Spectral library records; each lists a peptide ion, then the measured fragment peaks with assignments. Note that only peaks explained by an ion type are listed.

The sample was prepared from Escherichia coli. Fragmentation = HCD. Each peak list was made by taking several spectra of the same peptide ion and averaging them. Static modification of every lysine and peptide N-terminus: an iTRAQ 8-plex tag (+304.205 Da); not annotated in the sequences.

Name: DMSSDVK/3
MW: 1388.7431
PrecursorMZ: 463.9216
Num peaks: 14
104.05 383 M immonium
275.70 24 y2(2+)
305.21 230 tag ion
420.24 999 b1
451.32 990 y1
523.28 62 a2
550.39 135 y2
551.28 241 b2
620.30 86 b3-H2O
638.31 72 b3
665.41 54 y3
707.34 47 b4-H2O
752.45 27 y4
840.37 285 b5
Posterior probability: 0.99